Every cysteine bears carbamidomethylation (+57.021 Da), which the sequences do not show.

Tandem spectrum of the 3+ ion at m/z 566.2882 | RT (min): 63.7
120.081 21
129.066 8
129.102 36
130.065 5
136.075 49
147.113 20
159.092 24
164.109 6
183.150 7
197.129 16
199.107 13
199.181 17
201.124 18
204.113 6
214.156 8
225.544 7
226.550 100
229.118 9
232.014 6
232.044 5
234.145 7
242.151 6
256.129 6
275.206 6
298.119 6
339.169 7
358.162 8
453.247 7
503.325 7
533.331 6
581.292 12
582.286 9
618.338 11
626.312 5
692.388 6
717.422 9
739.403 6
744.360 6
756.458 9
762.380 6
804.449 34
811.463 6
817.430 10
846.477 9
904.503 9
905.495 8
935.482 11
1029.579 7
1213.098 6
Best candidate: QIDLEYMSVDDLKK
Estimated probability: 0.99
PTMs: none | Molecular formula: C74H121N17O26S | Matched intensity: 39% | Cleavages seen: 8 of 13 | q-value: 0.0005 | Neutral mass: 1695.843 Da | Residues whose order the peaks leave open: Q1-I2, D3-Y6, D11-L12
Matched peaks:
ion	m/z
y1-H2O+	129.10
imm. Y	136.08
y1+	147.11
a2+	214.16
b2+	242.15
y2+	275.21
b3-H2O+	339.17
int(DLE)	358.16
y4+	503.33
b5-H2O+	581.29
b5-NH3+	582.29
y5+	618.34
y6+	717.42
b6-H2O+	744.36
b6+	762.38
y7+	804.45
y8+	935.48

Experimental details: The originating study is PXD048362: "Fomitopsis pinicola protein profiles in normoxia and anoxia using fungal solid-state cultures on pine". Species sampled: Fomitopsis pinicola. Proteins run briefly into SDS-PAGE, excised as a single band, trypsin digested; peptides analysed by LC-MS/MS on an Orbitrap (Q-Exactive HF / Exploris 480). For digestion, trypsin was used. Spectra were acquired on Orbitrap Exploris 480.